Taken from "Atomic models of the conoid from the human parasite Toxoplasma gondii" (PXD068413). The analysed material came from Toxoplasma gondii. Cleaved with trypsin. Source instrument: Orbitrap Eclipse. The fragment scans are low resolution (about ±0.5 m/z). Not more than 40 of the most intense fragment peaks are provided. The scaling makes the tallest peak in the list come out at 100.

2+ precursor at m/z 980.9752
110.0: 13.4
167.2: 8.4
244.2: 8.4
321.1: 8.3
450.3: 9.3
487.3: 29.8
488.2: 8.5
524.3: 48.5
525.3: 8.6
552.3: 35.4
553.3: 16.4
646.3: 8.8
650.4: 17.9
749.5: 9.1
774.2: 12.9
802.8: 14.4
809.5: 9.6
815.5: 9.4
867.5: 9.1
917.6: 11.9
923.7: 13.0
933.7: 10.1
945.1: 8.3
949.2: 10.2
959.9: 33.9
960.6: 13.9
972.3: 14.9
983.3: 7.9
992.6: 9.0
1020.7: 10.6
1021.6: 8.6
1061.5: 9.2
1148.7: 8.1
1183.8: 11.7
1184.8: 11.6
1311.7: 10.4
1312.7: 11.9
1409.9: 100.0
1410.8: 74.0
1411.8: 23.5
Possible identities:
- DLEGHPEYSALVYPGASR (0.99)
Modifications: none; Elemental formula: C87H129N23O29; Calculated mass: 1959.9327 Da; Precursor error: +1.6 ppm; Source protein: Uncharacterized protein (TGME49_231460, S8EZW8); Residues: 511-528; Organism: Toxoplasma gondii
Assigned peaks: 110.0 = Imm-H, 244.2 = y2-H2O, 487.3 = y5, 488.2 = y5 iso1, 524.3 = a5, 552.3 = b5, 553.3 = b5 iso1, 650.4 = y6, 749.5 = y7, 774.2 = y14++, 802.8 = y15++, 923.7 = y17++, 933.7 = y9, 972.3 = p-H2O++, 1020.7 = y10, 1021.6 = y10 iso1, 1183.8 = y11, 1311.7 = b12, 1312.7 = y12, 1409.9 = y13, 1410.8 = y13 iso1